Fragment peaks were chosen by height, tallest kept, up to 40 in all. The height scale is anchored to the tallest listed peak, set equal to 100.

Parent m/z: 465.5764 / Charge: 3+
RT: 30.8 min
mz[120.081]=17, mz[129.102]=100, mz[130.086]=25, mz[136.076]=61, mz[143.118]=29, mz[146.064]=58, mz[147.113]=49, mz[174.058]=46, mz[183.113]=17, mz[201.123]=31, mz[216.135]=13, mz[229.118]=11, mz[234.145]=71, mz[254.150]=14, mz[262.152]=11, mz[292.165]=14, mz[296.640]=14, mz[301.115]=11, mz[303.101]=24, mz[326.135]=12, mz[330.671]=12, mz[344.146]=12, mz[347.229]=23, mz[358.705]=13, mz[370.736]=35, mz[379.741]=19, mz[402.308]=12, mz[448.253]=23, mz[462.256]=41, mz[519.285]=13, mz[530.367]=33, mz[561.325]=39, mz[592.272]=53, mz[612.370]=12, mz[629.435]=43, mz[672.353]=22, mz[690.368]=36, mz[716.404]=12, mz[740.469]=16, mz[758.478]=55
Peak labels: 147.113 (y1) | 234.145 (y2) | 347.229 (y3) | 462.256 (y4) | 561.325 (y5) | 690.368 (y6) | 292.165 (b2) | 592.272 (b5) | 296.640 (b5²⁺) | 129.102 (y1-H2O) | 130.086 (y1-NH3) | 216.135 (y2-H2O) | 672.353 (y6-H2O) | 183.113 (internal IS-H2O) | 201.123 (internal IS) | 229.118 (internal DL) | 301.115 (internal GQD) | 326.135 (internal EVD-H2O) | 344.146 (internal EVD) | 136.076 (Y immonium)
Interpretation: YKGQDLEVDISK
ID confidence: confident, 99%
Competing matches: none
PTMs: none
Elemental formula: C61H99N15O22
Calculated monoisotopic mass: 1393.7089 Da
Explained intensity: 57%
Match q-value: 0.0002
Order not shown by the fragments: Y1-K2, G3-D5

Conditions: Recorded for this sample: organism: Metallosphaera javensis; material: whole cells; treatment: none (host monoculture). Proteins were subjected to digestion with trypsin. Note that the data were acquired on Orbitrap Exploris 480 with HCD fragmentation.